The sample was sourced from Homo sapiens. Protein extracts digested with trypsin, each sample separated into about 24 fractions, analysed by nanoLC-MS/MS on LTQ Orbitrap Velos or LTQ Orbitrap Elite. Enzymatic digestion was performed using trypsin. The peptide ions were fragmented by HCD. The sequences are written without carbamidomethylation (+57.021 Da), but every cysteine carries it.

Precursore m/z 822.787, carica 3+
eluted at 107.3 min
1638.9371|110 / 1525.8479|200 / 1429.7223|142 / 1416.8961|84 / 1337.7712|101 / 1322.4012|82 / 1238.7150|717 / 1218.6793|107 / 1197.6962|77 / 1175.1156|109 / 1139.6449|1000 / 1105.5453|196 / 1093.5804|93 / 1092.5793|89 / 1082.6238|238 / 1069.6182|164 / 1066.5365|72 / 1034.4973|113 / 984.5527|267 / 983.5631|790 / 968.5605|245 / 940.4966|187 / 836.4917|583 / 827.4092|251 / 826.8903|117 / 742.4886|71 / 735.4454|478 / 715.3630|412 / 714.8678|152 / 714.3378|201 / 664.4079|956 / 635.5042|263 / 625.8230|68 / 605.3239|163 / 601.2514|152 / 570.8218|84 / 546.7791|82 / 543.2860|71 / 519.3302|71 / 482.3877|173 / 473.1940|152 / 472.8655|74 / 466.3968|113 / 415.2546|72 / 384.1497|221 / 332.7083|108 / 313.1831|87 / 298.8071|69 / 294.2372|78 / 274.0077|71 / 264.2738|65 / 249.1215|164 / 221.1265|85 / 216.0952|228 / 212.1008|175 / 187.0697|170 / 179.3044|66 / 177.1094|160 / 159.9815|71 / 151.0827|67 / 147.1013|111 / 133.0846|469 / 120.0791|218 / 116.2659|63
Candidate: ADSQAQLLLSTVVGVFTAPGLHLK with an M+1 precursor (90%)
Mods: none
Formula: C112H185N29O33
Explained intensity: 59%
Cleavages seen: 14 of 23
Protein match: Angiotensinogen (AGT, P01019)
Position in protein: 188-211
Protein's organism: Homo sapiens
Measured neutral mass: 2465.339 Da (M+1 peak)
Stretches of unproven order: A1-D2, S3-A5, S10-T11, P19-K24
What each peak is:
m/z 664.4079: y6
m/z 332.7083: y6^2+
m/z 735.4454: y7 +A
m/z 836.4917: y8 +T
m/z 983.5631: y9 +F
m/z 1082.6238: y10 +V
m/z 1139.6449: y11 +G
m/z 1238.7150: y12 +V
m/z 1337.7712: y13 +V
m/z 1525.8479: y15 +ST
m/z 1638.9371: y16 +L
m/z 187.0697: b2 +AD
m/z 473.1940: b5 +SQA
m/z 601.2514: b6 +Q
m/z 714.3378: b7 +L
m/z 827.4092: b8 +L
m/z 940.4966: b9 +L
m/z 384.1497: b4-H2O
m/z 216.0952: SQ internal
m/z 221.1265: FT-CO internal
m/z 249.1215: FT internal
m/z 313.1831: AQL internal
m/z 415.2546: LLST internal
m/z 120.0791: imm(F)